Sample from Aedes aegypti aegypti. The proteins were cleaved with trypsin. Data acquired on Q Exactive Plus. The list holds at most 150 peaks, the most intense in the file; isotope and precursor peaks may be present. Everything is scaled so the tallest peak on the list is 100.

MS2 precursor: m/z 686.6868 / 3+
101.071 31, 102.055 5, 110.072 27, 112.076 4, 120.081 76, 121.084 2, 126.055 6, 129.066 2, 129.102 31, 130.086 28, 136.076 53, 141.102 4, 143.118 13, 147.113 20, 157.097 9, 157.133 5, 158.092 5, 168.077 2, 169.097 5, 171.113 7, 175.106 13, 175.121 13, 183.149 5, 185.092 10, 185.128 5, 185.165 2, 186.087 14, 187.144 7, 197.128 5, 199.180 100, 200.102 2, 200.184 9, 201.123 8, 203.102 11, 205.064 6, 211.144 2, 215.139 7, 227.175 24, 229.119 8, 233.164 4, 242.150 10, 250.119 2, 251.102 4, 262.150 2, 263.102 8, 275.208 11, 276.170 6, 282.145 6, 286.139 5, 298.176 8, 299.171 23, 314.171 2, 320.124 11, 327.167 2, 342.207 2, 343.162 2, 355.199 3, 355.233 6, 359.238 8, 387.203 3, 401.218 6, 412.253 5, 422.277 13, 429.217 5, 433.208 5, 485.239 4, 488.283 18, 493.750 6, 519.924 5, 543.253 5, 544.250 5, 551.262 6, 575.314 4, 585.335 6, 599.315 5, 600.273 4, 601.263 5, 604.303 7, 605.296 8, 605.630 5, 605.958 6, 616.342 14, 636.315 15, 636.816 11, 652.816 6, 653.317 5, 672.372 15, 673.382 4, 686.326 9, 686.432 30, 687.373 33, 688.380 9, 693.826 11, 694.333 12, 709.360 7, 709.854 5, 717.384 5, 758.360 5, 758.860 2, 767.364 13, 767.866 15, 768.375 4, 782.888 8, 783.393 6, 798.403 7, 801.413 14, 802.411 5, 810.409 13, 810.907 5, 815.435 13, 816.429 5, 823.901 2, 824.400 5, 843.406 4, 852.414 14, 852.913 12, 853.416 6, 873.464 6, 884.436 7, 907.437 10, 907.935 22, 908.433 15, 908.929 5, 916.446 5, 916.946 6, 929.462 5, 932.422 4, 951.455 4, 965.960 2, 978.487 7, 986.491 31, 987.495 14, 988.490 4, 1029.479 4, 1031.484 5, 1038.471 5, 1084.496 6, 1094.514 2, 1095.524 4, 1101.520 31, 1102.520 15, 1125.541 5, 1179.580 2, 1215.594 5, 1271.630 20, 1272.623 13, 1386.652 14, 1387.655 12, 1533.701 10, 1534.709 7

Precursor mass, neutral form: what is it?
In daltons, 2057.039, from (m/z − 1.00728) × 3.

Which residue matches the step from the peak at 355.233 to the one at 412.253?
The residue mass of glycine (G) is 57.021, which matches the gap of 57.020.

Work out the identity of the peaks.
147.113 -> y1, 275.208 -> y2, 422.277 -> y3, 585.335 -> y4, 672.372 -> y5, 801.413 -> y6, 929.462 -> y7, 986.491 -> y8, 493.750 -> y8++, 1101.520 -> y9, 551.262 -> y9++, 1271.630 -> y11, 636.315 -> y11++, 1386.652 -> y12, 693.826 -> y12++, 767.364 -> y13++, 823.901 -> y14++, 852.414 -> y15++, 916.446 -> y16++, 227.175 -> b2, 355.233 -> b3, 412.253 -> b4, 129.102 -> y1-H2O, 130.086 -> y1-NH3, 485.239 -> y8-NH3++, 1084.496 -> y9-NH3, 758.360 -> y13-H2O++, 843.406 -> y15-H2O++, 907.437 -> y16-H2O++, 907.935 -> y16-NH3++, 199.180 -> a2, 143.118 -> int. GL-CO, 158.092 -> int. QG-CO, 171.113 -> int. GL, 186.087 -> int. QG, 201.123 -> int. LD-CO, 229.119 -> int. LD, 242.150 -> int. IQ, 251.102 -> int. SY, 263.102 -> int. FD, 276.170 -> int. FK, 286.139 -> int. DGL, 299.171 -> int. IQG, 320.124 -> int. FDG, 343.162 -> int. GLDG, 433.208 -> int. GLFD, 101.071 -> imm. Q, 102.055 -> imm. E, 120.081 -> imm. F, 136.076 -> imm. Y, 121.084 -> imm. F isotope, 200.184 -> a2 isotope, 636.816 -> y11++ isotope, 694.333 -> y12++ isotope, 758.860 -> y13-H2O++ isotope, 767.866 -> y13++ isotope, 802.411 -> y6 isotope, 824.400 -> y14++ isotope, 852.913 -> y15++ isotope, 853.416 -> y15++ 2nd isotope, 908.433 -> y16-NH3++ isotope, 908.929 -> y16-NH3++ 2nd isotope, 916.946 -> y16++ isotope, 987.495 -> y8 isotope, 988.490 -> y8 2nd isotope, 1102.520 -> y9 isotope, 1272.623 -> y11 isotope, 1387.655 -> y12 isotope

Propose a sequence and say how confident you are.
LIQGLFDGLDGQESYFKK
Est. probability: 99%

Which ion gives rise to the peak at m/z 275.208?
The peak at m/z 275.208 comes from y2, that is, the last 2 residues (KK), charge 1+.

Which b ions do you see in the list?
b2, b3 and b4.

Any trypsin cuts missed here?
Missed after K17; count 1.